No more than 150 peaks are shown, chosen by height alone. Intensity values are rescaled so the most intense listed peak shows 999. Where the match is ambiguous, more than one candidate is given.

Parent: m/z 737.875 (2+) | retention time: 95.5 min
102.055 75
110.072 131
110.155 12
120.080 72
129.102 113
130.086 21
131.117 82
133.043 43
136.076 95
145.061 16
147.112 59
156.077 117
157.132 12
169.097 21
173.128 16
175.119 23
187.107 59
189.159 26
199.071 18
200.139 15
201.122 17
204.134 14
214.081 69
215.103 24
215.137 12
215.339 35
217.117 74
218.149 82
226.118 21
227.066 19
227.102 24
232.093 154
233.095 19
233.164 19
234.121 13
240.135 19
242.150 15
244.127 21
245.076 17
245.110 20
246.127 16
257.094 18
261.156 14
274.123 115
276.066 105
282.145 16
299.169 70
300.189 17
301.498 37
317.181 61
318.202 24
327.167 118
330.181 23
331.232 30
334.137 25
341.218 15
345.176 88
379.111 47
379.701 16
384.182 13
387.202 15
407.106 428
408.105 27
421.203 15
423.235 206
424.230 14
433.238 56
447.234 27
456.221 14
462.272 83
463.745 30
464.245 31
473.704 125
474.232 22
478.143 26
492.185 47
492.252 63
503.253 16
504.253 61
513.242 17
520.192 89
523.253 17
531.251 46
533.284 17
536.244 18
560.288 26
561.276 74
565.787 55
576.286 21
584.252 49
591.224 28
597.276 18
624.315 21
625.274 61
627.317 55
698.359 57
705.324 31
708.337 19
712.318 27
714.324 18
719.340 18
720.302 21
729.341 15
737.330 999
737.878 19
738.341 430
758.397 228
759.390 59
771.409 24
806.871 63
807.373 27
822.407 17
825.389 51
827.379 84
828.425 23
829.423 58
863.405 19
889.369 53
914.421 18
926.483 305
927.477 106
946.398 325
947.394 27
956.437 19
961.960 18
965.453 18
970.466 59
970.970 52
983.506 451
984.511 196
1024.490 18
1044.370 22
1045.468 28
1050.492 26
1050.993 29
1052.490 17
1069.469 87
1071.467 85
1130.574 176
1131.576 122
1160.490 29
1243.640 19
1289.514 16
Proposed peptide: SGSLFGPAPTHPGLH
P(correct): 99%
Modified residues: none
Calculated mass: 1473.7365 Da
Bonds covered: 10 of 14
Source protein: Macrophage-capping protein (CAPG, A0A8V0ZG34)
Protein positions: 153-167
Species: Gallus gallus
Explained peaks: y1 +H = 156.077 | y4 +PGL = 423.235 | y5 +H = 560.288 | y7 +PT = 758.397 | y7^2 = 379.701 | y8 +A = 829.423 | y9 +P = 926.483 | y9^2 = 463.745 | y10 +G = 983.506 | y11 +F = 1130.574 | y11^2 = 565.787 | y12 +L = 1243.640 | b2 +SG = 145.061 | b3 +S = 232.093 | b4 +L = 345.176 | b5 +F = 492.252 | b3-H2O = 214.081 | b4-H2O = 327.167 | b5-H2O = 474.232 | b6-H2O = 531.251 | a4 = 317.181 | precursor^2 = 737.878 | int(GPA) = 226.118 | int(PAPTH) = 504.253 | imm. H = 110.072 | imm. F = 120.080 | b3 M+1 = 233.095 | y9^2 M+1 = 464.245 | y10 M+1 = 984.511 | y11 M+1 = 1131.576

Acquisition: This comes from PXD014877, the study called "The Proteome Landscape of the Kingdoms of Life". Sample conditions: organism: Gallus gallus; fraction: high-pH fraction 7. Protease for the digest: trypsin. Measured on Q Exactive (HCD).